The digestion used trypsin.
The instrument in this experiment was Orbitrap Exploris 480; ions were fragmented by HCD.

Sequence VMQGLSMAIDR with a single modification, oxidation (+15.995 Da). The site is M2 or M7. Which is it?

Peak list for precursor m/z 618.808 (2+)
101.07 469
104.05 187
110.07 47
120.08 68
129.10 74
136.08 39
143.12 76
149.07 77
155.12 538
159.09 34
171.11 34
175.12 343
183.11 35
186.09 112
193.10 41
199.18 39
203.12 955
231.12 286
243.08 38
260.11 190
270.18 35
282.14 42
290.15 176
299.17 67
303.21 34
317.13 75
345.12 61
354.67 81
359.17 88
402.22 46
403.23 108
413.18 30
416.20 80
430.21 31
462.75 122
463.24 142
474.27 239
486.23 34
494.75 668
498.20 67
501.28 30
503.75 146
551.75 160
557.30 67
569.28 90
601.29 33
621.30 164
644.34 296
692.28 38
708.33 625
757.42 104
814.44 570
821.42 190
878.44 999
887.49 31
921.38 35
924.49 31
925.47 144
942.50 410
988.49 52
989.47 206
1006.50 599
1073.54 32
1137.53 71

Looking at y6 at 708.33, y8 at 878.44 and y9 at 1006.50, the match is with M7, not with M2. The site is M7, that is, VMQGLSM(+15.99)AIDR.

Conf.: almost certain, 99%
Fragment matches: 175.12: y1 +R, 290.15: y2 +D, 403.23: y3 +I, 474.27: y4 +A, 621.30: y5 +M(+15.99), 708.33: y6 +S, 354.67: y6 2+, 821.42: y7 +L, 878.44: y8 +G, 1006.50: y9 +Q, 503.75: y9 2+, 1137.53: y10 +M, 569.28: y10 2+, 231.12: b2 +VM, 359.17: b3 +Q, 416.20: b4 +G, 557.30: y5-CH4SO, 644.34: y6-CH4SO, 757.42: y7-CH4SO, 814.44: y8-CH4SO, 942.50: y9-CH4SO, 988.49: y9-H2O, 989.47: y9-NH3, 494.75: y9-H2O 2+, 1073.54: y10-CH4SO, 203.12: a2, 143.12: int(GL-CO), 171.11: int(GL), 186.09: int(QG), 260.11: int(MQ), 299.17: int(QGL), 317.13: int(MQG), 430.21: int(MQGL), 101.07: imm. Q, 104.05: imm. M